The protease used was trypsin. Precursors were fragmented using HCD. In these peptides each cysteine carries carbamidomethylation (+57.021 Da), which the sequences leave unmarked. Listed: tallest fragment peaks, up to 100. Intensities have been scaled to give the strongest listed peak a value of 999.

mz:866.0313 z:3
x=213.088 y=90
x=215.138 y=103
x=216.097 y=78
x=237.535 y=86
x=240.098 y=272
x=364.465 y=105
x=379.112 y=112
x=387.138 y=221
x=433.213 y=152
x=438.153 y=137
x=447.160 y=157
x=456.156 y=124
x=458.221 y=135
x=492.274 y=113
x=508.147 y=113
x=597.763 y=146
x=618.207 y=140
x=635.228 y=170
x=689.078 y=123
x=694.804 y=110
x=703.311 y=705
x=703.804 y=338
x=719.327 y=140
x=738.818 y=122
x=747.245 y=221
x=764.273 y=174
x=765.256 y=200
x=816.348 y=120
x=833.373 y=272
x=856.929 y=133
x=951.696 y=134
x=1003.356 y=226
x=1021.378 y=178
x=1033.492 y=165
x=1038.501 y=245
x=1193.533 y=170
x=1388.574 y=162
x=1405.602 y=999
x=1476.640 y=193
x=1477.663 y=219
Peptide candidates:
1. QQM[Oxidation]CAEEQVAPDCSINQCFHK 90%
PTMs: oxidation on M3 | Molecular formula: C104H162N32O38S4 | Theoretical neutral mass: 2595.0611 Da | Precursor error: +4.2 ppm | Explained intensity: 62% | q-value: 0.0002
Matched peaks: 213.09 PD internal | 240.10 b2-NH3 | 379.11 M[Oxidation]CA internal | 387.14 b3-NH3 | 618.21 b5-NH3 | 635.23 b5 | 703.31 y11++ | 719.33 y5 | 738.82 y12++ | 747.25 b6-NH3 | 764.27 b6 | 816.35 y6-NH3 | 833.37 y6 | 1003.36 b8-H2O | 1021.38 b8 | 1033.49 y8 | 1193.53 y9 | 1388.57 y11-NH3 | 1405.60 y11 | 1476.64 y12